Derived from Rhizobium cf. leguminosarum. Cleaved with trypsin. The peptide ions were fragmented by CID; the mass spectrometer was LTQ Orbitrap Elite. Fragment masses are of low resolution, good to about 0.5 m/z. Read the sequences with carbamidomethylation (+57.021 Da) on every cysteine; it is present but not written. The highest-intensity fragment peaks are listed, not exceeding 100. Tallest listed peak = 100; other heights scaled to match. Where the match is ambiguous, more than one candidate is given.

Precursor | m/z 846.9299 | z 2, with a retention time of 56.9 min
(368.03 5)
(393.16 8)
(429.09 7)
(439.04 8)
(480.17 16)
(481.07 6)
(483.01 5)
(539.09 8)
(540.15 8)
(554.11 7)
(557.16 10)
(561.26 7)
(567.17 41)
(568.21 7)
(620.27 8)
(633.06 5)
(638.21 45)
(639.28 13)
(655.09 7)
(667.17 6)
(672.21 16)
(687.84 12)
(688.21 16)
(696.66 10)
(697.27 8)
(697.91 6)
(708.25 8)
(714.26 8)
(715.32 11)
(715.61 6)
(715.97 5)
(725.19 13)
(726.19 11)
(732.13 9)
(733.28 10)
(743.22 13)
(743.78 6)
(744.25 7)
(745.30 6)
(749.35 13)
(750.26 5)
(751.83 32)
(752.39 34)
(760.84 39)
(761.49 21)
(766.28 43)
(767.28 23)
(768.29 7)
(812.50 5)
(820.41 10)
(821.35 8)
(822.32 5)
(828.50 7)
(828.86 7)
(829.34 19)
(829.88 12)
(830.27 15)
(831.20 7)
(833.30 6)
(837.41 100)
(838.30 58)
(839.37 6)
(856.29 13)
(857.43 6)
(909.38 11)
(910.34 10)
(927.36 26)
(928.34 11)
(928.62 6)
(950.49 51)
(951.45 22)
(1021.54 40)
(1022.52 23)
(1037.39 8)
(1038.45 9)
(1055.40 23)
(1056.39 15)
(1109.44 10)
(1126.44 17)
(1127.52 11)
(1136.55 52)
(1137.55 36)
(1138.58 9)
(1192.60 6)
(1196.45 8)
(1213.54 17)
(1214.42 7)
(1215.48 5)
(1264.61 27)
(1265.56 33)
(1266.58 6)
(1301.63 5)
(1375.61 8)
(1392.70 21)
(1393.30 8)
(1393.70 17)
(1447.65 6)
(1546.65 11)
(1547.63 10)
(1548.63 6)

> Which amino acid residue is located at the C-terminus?
Lysine, i.e. K.

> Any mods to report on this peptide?
No modification to report.

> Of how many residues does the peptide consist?
Its length is 16 residues.

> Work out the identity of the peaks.
393.16  y3
429.09  b4
480.17  y4
481.07  y4 isotope
557.16  b5
567.17  y5
568.21  y5 isotope
620.27  y6-H2O
638.21  y6
639.28  y6 isotope
655.09  b6-NH3
672.21  b6
715.32  a7
725.19  b7-H2O
743.22  b7
749.35  y7-NH3
750.26  y7-NH3 isotope
751.83  y14-H2O²⁺
760.84  y14²⁺
766.28  y7
767.28  y7 isotope
820.41  y8-NH3
837.41  y8
838.30  y8 isotope
856.29  b8
857.43  b8 isotope
909.38  b9-H2O
927.36  b9
928.34  b9 isotope
950.49  y9
951.45  y9 isotope
1021.54  y10
1022.52  y10 isotope
1037.39  b10-H2O
1038.45  b10-NH3
1055.40  b10
1056.39  b10 isotope
1109.44  b11-NH3
1126.44  b11
1127.52  b11 isotope
1136.55  y11
1137.55  y11 isotope
1196.45  b12-NH3
1213.54  b12
1214.42  b12 isotope
1264.61  y12
1375.61  y13-NH3
1392.70  y13
1447.65  b14
1546.65  b15
1547.63  b15 isotope

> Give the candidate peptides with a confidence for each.
TAQQQDALAQASSFVK, almost certain, 99%

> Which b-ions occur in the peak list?
b4, b5, b6, b7, b8, b9, b10, b11, b12, b14 and b15.

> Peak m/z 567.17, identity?
Peak at m/z 567.17, assigned y5: the last 5 residues (SSFVK), charge 1+.

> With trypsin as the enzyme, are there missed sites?
Missed sites: 0.

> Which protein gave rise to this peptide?
RsmB/NOP family class I SAM-dependent RNA methyltransferase (ELI03_23465, A0A4V2IJQ7, Rhizobium leguminosarum), residues 334 to 349 (shared; other genes: 3).